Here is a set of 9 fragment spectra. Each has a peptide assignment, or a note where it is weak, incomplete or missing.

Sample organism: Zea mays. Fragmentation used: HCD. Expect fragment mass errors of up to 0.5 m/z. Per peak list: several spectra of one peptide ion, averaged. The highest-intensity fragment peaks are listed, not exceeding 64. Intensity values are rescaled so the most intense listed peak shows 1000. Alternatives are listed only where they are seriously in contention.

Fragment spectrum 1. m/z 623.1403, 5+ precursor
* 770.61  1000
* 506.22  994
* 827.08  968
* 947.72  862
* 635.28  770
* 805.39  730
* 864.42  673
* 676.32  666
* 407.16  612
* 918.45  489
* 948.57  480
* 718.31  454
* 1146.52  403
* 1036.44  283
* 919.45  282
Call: DKYVETQQLLLQIAGHKDILEGDPFLK
Conf.: 90%
Elemental formula: C142H227N35O43
Order taken from the database: D1-V4, T6-Q7, Q8-L10, L11-Q12, A14-K17, D18-I19, G22-K27
Peak identities: y6 676.32 | y7 +E 805.39 | y8 +L 918.45 | y10 +DI 1146.52 | y14^2 770.61 | y15^2 +I 827.08 | y17^2 +LQ 947.72 | b4 506.22 | b5 +E 635.28 | b7 +TQ 864.42 | b6-18 718.31 | b3 or y3 407.16

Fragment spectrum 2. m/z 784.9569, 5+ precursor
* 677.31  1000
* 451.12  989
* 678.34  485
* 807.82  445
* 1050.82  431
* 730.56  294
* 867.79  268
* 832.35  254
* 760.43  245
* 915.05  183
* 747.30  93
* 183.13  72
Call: [Acetyl]-ASHIILPPDDADENHNHQAAAAAEEEEEERDELGR
Conf.: 60%
Peak identities: y12^2 760.43 | b4 451.12 | b6 +IL 677.31 | b20^3 730.56 | b2-18 183.13 | b6 M+1 678.34

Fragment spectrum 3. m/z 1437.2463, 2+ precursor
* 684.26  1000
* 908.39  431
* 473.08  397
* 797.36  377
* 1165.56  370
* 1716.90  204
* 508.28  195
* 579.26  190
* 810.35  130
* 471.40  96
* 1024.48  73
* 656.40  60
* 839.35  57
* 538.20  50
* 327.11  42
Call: [Acetyl]-AATEGVLLGMGN[Deamidated]PLLDISAVVDDAFLTK
Conf.: 90%
Elemental formula: C128H209N29O43S
Order taken from the database: A1-L7, G9-N12, L14-I17, S18-V20, V21-D23, F25-K28
Peak identities: y4 508.28 | y5 +A 579.26 | y8 +VDD 908.39 | y11 +SAV 1165.56 | y15^2 810.35 | y16 +P 1716.90 | b7 684.26 | b8 +L 797.36 | b11-18 1024.48 | a7 656.40

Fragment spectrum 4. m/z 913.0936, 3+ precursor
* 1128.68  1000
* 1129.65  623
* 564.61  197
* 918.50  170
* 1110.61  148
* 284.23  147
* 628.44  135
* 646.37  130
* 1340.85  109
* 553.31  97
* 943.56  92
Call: C[Carbamidomethyl]ATALEEAGSDYEIVPIN[Deamidated]FATAEHK
Conf.: 90%
Elemental formula: C119H181N29O43S
Order taken from the database: C1-E6, E7-D11, Y12-E13, I14-V15, P16-I17, N18-E23, H24-K25
Peak identities: y2 +HK 284.23 | y8 918.50 | y10 +PI 1128.68 | y12 +IV 1340.85 | b6 646.37 | b11^2 553.31 | y10-18 1110.61 | b6-18 628.44 | y10 M+1 1129.65

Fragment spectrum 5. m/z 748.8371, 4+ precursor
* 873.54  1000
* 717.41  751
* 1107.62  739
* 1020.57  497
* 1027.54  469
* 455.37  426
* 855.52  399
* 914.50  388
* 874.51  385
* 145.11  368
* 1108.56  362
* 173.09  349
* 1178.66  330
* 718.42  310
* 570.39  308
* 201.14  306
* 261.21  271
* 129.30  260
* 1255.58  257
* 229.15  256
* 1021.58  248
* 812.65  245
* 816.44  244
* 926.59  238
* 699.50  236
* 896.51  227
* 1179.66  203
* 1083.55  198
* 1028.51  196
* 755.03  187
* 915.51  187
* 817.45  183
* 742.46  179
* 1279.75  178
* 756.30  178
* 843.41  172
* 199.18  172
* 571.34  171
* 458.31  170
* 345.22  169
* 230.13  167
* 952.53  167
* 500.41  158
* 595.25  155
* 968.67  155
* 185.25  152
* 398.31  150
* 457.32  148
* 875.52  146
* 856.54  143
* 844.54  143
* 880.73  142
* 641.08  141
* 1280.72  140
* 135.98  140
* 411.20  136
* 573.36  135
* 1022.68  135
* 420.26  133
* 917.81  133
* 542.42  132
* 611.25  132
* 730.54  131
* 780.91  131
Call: ATMEDAHSALLDLDN[Deamidated]DTASFGVFDGHGGK
Conf.: 99%
Elemental formula: C127H190N34O48S
Order taken from the database: A1-T2, M3-H7, L11-D12, N15-D16, G27-K29
Peak identities: y3 +GGK 261.21 | y4 +H 398.31 | y5 +G 455.37 | y6 +D 570.39 | y7 +F 717.41 | y8 +V 816.44 | y9 +G 873.54 | y10 +F 1020.57 | y11 +S 1107.62 | y12 +A 1178.66 | y13 +T 1279.75 | y16^3 +DN[Deamidated]D 542.42 | b2 +AT 173.09 | b7 756.30 | b8 +S 843.41 | b9 +A 914.50 | b10 +L 1027.54 | b12 +LD 1255.58 | b14^2 +LD 742.46 | y9-18 855.52 | a2 145.11 | y7 M+1 718.42 | y9-18 M+1 856.54 | y9 M+1 874.51 | b9 M+1 915.51 | y10 M+1 1021.58 | b10 M+1 1028.51 | y11 M+1 1108.56 | y12 M+1 1179.66

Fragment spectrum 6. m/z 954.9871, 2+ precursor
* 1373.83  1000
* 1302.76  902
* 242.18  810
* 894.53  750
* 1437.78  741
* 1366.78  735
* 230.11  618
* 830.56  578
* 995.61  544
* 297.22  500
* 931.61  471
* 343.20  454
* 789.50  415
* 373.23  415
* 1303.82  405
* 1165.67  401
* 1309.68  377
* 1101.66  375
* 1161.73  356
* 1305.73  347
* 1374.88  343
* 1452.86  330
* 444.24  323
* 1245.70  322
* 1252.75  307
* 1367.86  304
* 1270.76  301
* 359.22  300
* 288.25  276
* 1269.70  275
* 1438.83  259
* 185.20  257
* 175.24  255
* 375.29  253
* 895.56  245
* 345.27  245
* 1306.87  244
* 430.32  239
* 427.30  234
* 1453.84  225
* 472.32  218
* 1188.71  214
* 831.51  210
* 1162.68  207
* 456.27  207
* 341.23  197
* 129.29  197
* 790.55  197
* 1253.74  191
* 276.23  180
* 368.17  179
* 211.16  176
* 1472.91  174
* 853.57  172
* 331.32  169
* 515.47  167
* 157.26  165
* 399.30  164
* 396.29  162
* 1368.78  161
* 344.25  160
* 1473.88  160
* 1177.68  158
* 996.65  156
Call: ALGMVAGGSGITPM[Oxidation]FQVTR
Conf.: 99%
Elemental formula: C82H137N23O25S2
Order taken from the database: A1-L2, G10-I11, P13-Q16
Peak identities: y1 +R 175.24 | y2 +T 276.23 | y3 +V 375.29 | y7 894.53 | y8 +T 995.61 | y10 +GI 1165.67 | y11 +S 1252.75 | y12 +G 1309.68 | y13 +G 1366.78 | y14 +A 1437.78 | b2 +AL 185.20 | b3 +G 242.18 | b4 +M 373.23 | b5 +V 472.32 | a4 345.27 | a2 or y1-18 157.26 | y7 M+1 895.56 | y8 M+1 996.65 | y11 M+1 1253.74 | y13 M+1 1367.86 | y14 M+1 1438.83

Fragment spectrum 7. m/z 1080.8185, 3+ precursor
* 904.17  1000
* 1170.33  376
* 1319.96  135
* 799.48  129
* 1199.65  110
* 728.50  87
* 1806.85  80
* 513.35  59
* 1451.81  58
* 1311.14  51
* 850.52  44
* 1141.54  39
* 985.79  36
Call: EEENTSLVEGSSGDPEEDHLESAATNLQPR
Conf.: 90%
Elemental formula: C131H206N38O58
Order taken from the database: E1-T5, S6-V8, E9-D14, P15-E17, D18-H19, L20-A23, T25-N26, L27-R30
Peak identities: y4 513.35 | y6 +TN 728.50 | y7 +A 799.48 | y11 1199.65 | y13 +DH 1451.81 | y16 +PEE 1806.85 | y16^2 904.17 | y22^2 1170.33 | y25^2 +SLV 1319.96

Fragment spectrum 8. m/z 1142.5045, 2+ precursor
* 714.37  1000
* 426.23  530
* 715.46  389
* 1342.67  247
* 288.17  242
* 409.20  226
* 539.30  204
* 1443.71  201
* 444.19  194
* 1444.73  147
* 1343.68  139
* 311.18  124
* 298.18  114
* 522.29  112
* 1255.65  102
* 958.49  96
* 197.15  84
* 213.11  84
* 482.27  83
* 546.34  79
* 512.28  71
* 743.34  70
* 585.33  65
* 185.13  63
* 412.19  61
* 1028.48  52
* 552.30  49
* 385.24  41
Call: DNLTLWTSDIS[Phospho]EDPAEEIR
Conf.: 70%
Competing matches: DNLTLWTS[Phospho]DISEDPAEEIR, probability 15%
Peak identities, taking the likeliest candidate: y2 +IR 288.17 | y4 +EE 546.34 | y6 +PA 714.37 | y8 +ED 958.49 | b4 444.19 | b6 +LW 743.34 | y11-98 1255.65 | y12-98 1342.67 | y13-98 1443.71 | b2-17 213.11 | b4-18 426.23 | b5-18 539.30 | b9-18 1028.48 | y6 M+1 715.46 | y12-98 M+1 1343.68 | y13-98 M+1 1444.73

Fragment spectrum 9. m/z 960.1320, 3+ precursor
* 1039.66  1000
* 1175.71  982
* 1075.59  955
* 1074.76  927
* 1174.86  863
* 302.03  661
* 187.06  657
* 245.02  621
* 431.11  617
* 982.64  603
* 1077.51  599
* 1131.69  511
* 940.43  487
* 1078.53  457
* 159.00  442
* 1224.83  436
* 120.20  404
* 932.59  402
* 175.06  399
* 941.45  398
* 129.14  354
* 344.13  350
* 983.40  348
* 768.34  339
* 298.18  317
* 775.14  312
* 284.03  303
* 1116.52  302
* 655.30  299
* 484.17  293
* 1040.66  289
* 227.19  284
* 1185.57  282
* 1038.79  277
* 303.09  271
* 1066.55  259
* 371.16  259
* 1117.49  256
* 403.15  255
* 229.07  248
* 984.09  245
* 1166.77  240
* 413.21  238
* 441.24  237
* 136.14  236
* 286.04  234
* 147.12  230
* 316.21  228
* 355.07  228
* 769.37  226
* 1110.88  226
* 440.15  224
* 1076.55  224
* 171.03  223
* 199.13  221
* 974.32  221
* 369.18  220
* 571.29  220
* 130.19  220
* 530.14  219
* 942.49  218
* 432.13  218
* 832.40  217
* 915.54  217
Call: DADEVSLALTN[Deamidated]SIASEALHGDISQHQR
Conf.: 70%
Competing matches: DADEVSLALTNSIASEALHGDISQ[Deamidated]HQR, probability 15%; DADEVSLALTNSIASEALHGDISQHQ[Deamidated]R, probability 10%
Peak identities, taking the likeliest candidate: y1 +R 175.06 | y3 +HQ 440.15 | y5 +SQ 655.30 | y6 +I 768.34 | y8 +GD 940.43 | y9 +H 1077.51 | y14^2 775.14 | y17^2 +N[Deamidated]SI 932.59 | y19^2 +LT 1039.66 | y20^2 +A 1074.76 | y21^2 +L 1131.69 | y22^2 +S 1174.86 | y23^2 +V 1224.83 | b2 +DA 187.06 | b3 +D 302.03 | b4 +E 431.11 | b5 +V 530.14 | y2-17 286.04 | b3-18 284.03 | a2 159.00 | a4 403.15 | b4 M+1 432.13 | y9 M+1 1078.53